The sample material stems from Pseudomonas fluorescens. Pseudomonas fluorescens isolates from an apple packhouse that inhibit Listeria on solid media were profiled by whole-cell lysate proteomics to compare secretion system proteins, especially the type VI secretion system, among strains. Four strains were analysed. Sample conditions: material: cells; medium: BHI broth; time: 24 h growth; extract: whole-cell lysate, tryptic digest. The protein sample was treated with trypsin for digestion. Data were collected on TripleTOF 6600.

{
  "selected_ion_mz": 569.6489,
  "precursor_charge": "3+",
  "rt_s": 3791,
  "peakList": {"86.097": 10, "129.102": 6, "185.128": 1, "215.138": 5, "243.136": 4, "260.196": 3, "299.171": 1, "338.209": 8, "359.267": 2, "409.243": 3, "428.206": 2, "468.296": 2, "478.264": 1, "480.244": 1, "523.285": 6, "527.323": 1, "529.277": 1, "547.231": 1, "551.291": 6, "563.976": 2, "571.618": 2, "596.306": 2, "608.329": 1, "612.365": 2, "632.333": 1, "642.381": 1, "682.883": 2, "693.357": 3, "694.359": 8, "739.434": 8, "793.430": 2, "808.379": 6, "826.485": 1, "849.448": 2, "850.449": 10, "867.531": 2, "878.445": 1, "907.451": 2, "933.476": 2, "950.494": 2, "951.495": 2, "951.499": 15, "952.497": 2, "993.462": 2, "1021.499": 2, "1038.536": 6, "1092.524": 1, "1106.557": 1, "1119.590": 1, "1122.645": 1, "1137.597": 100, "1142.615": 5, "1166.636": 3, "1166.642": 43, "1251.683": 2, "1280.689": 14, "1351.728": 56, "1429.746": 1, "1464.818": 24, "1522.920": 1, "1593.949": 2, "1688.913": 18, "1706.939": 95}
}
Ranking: {"ELIANPSDKPAPDVKI": "99%"}
Elemental formula: C76H127N19O25 | Monoisotopic mass: 1705.9251 Da | Bonds covered: 9 of 15 | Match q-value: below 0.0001 | Neutral mass: 1705.925 Da | Stretches of unproven order: E1-L2, P6-D8, A11-D13, K15-I16
Fragment assignments: 86.097 imm(L/I), 215.138 a2, 243.136 b2, 260.196 y2, 299.171 int(IAN), 338.209 b3-H2O, 359.267 y3, 409.243 b4-H2O, 480.244 int(PAPDV), 523.285 b5-H2O, 563.976 precursor-NH3^3+, 596.306 int(PSDKPA), 608.329 b12-H2O^2+, 632.333 y12-NH3^2+, 642.381 y6, 739.434 y7, 867.531 y8, 950.494 b9-H2O, 951.495 b9-NH3, 1119.590 b11-NH3, 1166.642 y11, 1280.689 y12, 1351.728 y13, 1429.746 b14-H2O, 1464.818 y14, 1706.939 precursor